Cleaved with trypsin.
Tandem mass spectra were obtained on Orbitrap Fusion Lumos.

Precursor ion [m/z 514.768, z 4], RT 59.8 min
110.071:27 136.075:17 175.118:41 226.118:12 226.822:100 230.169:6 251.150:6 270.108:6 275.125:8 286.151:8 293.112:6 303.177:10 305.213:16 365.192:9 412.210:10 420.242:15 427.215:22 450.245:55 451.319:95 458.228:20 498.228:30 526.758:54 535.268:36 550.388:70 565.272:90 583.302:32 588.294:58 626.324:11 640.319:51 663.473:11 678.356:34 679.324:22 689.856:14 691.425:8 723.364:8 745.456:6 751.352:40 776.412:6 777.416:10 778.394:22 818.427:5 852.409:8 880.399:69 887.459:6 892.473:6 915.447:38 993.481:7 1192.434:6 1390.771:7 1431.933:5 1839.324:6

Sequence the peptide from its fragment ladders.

Neutral mass 2055.043 Da (precursor m/z 514.768, 4+).

y series read C-terminus first; origin at water plus a proton (19.018):
y1 175.118: +156.100 = R
y2 303.177: +128.059 = Q
y3 450.245: +147.068 = F
y4 565.272: +115.027 = D
y5 678.356: +113.084 = L/I
Intact peptide (MH+) less the final y ion: 1377.69 = an unread stretch

b series read N-terminus first; origin at a proton (1.007):
b1 420.242: +419.235 = D with the terminal +304.21
b2 535.268: +115.026 = D
b4 679.324: +144.056 = a gap, perhaps G + S
b5 778.394: +99.070 = V
b6 915.447: +137.053 = H

b 915.447 plus y 678.356 differs from the neutral mass plus two protons by 463.25 = an unread stretch

What the steps support is (tmtpro)-DD<144.056>VH<463.25>LDFQR; they leave the rest open. L stands for leucine or isoleucine, which have the same mass.

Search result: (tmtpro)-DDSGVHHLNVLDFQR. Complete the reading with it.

SG accounts for the 144.056 gap (calc. 144.053).
HLNV accounts for the 463.25 gap (calc. 463.254).
Total: 2055.046 Da calculated, 2055.043 Da from the precursor.

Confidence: near certain, 99%
Annotation: 175.12 is y1; 303.18 is y2; 450.25 is y3; 565.27 is y4; 678.36 is y5; 420.24 is b1; 535.27 is b2; 679.32 is b4; 778.39 is b5; 915.45 is b6; 458.23 is b6²⁺; 526.76 is b7²⁺; 583.30 is b8²⁺; 640.32 is b9²⁺; 427.22 is b9³⁺; 689.86 is b10²⁺; 286.15 is y2-NH3; 887.46 is a6; 251.15 is int(HL); 275.13 is int(HH); 365.19 is int(HLN); 110.07 is immonium H; 305.21 is cleaved tag